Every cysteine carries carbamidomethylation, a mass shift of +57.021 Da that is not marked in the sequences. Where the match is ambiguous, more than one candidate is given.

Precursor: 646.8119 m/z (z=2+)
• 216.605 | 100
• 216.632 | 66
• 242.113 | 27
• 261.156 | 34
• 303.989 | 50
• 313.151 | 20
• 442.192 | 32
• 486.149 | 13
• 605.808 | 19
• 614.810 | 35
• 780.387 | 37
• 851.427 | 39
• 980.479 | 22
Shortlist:
1) PGSAEATTM(+15.99)GIGGK (very likely)
Mods: oxidation on M9; Elemental formula: C52H89N15O21S; Precursor error: +1.1 ppm; Organism: Danio rerio; Observed mass: 1291.609 Da
Matched peaks: 851.427 -> y9; 780.387 -> y8; 614.810 -> precursor-CH4SO++; 261.156 -> y3; 442.192 -> b5; 242.113 -> b3; 980.479 -> y10; 313.151 -> b4

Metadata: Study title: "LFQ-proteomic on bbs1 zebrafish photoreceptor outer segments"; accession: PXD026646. This one is from Danio rerio. Digestion protease: trypsin. Measured on Q Exactive HF (HCD).